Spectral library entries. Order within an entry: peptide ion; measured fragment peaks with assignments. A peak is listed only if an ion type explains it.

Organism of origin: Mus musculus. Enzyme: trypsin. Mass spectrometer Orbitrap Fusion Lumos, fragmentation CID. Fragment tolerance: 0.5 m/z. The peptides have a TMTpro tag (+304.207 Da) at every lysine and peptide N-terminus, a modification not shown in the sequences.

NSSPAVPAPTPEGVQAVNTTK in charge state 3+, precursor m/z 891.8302
451.29 <199> y(1)
552.32 <254> y(2)
553.29 <62> y(2) 13C
593.30 <94> b(3)
653.40 <96> y(3)
715.44 <79> y(11)-H2O 2+
724.65 <278> y(11) 2+
749.33 <128> y(4)-H2O
750.36 <79> y(4)-H2O 13C
761.37 <95> b(5)
767.44 <246> y(4)
768.42 <63> y(4) 13C
805.16 <63> b(14) 2+
823.96 <271> y(13) 2+
848.45 <35> y(5)-H2O
849.51 <35> y(5)-NH3
860.49 <999> b(6)
861.50 <276> b(6) 13C
866.59 <100> y(5)
867.55 <50> y(5) 13C
898.94 <157> y(15)-NH3 2+ or y(15)-H2O 2+
904.75 <302> b(16) 2+
907.77 <794> y(15) 2+
937.57 <56> y(6)
954.26 <263> b(17) 2+
957.26 <70> y(16) 2+
1028.58 <303> b(8)
1029.69 <95> b(8) 13C
1041.20 <59> y(18) 2+
1061.90 <597> b(19) 2+
1065.56 <69> y(7)
1103.35 <160> b(20)-H2O 2+
1226.59 <183> b(10)
1227.61 <149> b(10) 13C
P(correct): 99%

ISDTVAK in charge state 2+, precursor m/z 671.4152
390.29 <182> a(1)
418.19 <603> b(1)
419.03 <29> b(1) 13C
451.25 <423> y(1)
452.20 <19> y(1) 13C
505.20 <121> b(2)
522.28 <633> y(2)
523.34 <40> y(2) 13C
620.28 <954> b(3)
621.33 <250> y(3)
662.37 <487> prec-H2O 2+
721.40 <188> b(4)
722.43 <944> y(4)
723.49 <53> y(4) 13C
792.49 <40> a(5)
802.56 <93> b(5)-H2O
820.44 <446> b(5)
821.46 <20> b(5) 13C
837.46 <123> y(5)
891.47 <371> b(6)
906.49 <33> y(6)-H2O
924.64 <999> y(6)
P(correct): 99%

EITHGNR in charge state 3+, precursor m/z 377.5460
242.28 <752> y(4) 2+
289.11 <56> y(2)
292.70 <255> y(5) 2+
324.63 <154> b(3) 2+
346.08 <765> y(3)
349.22 <342> y(6) 2+
371.51 <999> prec-H2O 3+
393.23 <209> b(4) 2+
421.80 <69> b(5) 2+
434.12 <422> b(1)
478.68 <94> b(6) 2+
483.16 <583> y(4)
484.13 <84> y(4) 13C
547.27 <443> b(2)
548.35 <70> b(2) 13C
584.11 <124> y(5)
630.29 <134> b(3)-H2O
648.34 <365> b(3)
649.52 <48> b(3) 13C
P(correct): 99%

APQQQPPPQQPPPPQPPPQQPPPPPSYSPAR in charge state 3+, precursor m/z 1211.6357
808.83 <41> y(15) 2+
857.49 <999> b(5)
874.47 <13> y(8)
971.53 <18> y(9)
1018.20 <23> y(19) 2+
1066.95 <63> y(20) 2+
1068.45 <43> y(10)
1114.86 <114> y(21) 2+
1165.59 <230> y(11)
1293.66 <10> y(12)
1388.70 <28> y(26) 2+
1404.81 <335> b(10)
1405.82 <259> b(10) 13C
1712.99 <47> y(16)
1713.99 <60> y(16) 13C
1920.73 <133> b(15) or y(18)-NH3
P(correct): 99%